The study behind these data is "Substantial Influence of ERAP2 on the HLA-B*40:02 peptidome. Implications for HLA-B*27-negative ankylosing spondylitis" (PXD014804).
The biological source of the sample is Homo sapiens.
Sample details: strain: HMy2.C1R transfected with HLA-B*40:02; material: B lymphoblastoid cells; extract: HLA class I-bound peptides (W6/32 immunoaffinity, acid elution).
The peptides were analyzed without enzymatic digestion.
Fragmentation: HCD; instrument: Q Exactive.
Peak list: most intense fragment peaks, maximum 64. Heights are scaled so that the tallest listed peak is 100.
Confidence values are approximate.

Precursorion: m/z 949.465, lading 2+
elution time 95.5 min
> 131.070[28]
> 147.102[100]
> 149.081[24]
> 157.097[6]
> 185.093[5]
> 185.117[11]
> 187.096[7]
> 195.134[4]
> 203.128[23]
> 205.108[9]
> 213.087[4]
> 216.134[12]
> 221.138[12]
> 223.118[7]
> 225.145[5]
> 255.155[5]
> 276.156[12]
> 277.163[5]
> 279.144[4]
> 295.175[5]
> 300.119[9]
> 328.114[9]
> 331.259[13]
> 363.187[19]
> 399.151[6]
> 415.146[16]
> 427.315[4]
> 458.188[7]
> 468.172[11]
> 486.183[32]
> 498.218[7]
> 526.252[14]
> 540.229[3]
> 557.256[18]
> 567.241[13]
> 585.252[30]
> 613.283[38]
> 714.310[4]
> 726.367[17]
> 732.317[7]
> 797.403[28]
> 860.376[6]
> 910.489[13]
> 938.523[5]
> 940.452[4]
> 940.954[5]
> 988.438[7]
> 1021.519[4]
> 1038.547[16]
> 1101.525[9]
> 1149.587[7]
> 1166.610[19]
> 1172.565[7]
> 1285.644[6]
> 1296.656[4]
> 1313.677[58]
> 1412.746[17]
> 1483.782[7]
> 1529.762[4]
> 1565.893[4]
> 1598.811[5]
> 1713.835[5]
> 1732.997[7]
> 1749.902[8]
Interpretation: SPDDAVFQQIALSYSKE
Probability: 99%
Other contenders: none
Modifications: none
Elemental formula: C84H128N20O30
Backbone bonds with an ion: 14 of 16
Residues whose order the peaks leave open: S1-P2, K16-E17
Fragment assignments:
157.097 a2
185.093 b2
213.087 int(PD)
216.134 int(SK)
276.156 y2
300.119 b3
328.114 int(PDD)
363.187 y3
399.151 int(PDDA)
415.146 b4
458.188 a5
468.172 b5-H2O
486.183 b5
498.218 int(PDDAV)
526.252 y4
557.256 a6
567.241 b6-H2O
585.252 b6
613.283 y5
714.310 b7-H2O
726.367 y6
732.317 b7
797.403 y7
860.376 b8
910.489 y8
940.452 precursor-H2O^2+
940.954 precursor-NH3^2+
988.438 b9
1021.519 y9-NH3
1038.547 y9
1101.525 b10
1149.587 y10-NH3
1166.610 y10
1172.565 b11
1285.644 b12
1296.656 y11-NH3
1313.677 y11
1412.746 y12
1483.782 y13
1598.811 y14
1713.835 y15